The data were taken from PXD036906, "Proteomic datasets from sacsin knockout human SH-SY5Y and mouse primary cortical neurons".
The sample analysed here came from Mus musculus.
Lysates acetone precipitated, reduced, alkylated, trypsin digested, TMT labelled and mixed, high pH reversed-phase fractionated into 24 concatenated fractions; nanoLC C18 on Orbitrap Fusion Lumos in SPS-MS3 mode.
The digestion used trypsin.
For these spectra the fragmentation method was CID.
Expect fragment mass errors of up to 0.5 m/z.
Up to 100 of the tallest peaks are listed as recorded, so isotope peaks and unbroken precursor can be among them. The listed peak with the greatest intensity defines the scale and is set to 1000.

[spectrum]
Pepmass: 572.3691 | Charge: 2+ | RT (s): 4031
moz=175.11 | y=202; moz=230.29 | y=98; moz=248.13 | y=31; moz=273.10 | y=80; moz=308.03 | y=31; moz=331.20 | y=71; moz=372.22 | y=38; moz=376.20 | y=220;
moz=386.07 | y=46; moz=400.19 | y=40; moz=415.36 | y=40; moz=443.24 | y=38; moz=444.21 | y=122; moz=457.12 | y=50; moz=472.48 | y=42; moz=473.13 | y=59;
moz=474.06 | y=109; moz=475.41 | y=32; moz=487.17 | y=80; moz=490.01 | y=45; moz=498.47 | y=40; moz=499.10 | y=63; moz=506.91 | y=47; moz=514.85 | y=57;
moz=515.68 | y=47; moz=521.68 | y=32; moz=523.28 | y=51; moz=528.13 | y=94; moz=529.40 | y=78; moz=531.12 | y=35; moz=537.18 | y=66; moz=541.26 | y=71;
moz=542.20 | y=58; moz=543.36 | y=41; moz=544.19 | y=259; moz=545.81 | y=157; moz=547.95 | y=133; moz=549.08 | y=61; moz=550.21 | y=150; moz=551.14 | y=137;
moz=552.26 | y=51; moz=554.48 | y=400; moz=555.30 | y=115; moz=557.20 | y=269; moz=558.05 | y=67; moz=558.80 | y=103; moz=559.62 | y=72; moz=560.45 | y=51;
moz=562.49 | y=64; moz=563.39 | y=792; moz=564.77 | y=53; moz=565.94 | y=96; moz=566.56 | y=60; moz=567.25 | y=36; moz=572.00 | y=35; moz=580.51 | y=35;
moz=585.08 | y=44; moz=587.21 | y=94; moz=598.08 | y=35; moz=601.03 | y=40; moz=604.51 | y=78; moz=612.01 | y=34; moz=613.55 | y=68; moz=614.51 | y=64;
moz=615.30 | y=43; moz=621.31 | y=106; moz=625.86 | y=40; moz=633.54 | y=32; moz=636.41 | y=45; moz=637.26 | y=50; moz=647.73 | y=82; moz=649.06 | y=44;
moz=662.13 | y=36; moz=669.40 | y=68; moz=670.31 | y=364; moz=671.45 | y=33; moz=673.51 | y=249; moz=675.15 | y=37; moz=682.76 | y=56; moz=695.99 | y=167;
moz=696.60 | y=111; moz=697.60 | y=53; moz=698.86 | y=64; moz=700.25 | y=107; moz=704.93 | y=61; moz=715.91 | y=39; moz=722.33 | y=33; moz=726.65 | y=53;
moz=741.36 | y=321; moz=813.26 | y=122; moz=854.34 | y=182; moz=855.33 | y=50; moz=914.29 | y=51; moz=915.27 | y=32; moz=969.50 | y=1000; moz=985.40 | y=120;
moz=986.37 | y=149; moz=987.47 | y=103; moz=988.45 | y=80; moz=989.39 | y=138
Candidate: (+229.16)-TLLLAIDR
Estimated probability: 0.99
Modified residues: a TMT 6/10/11-plex tag on the N-terminus | Elemental formula: C49[13C]4H95N12[15N]O14 | Calculated mass: 1142.7226 Da | Mass error: +0.9 ppm | Bond coverage: 7 of 7 | Protein match: SID1 transmembrane family member 2 (Sidt2, Q8CIF6) | Location: 326-333 | Measured neutral mass: 1142.724 Da | Order taken from the database: none
Peak assignments: [(175.11, "y1"), (331.20, "b1"), (386.07, "y3-NH3"), (444.21, "b2"), (457.12, "y4-NH3"), (474.06, "y4"), (557.20, "b3"), (558.05, "b3 isotope"), (563.39, "precursor-H2O^2+"), (587.21, "y5"), (670.31, "b4"), (671.45, "b4 isotope"), (700.25, "y6"), (741.36, "b5"), (813.26, "y7"), (854.34, "b6"), (855.33, "b6 isotope"), (969.50, "b7")]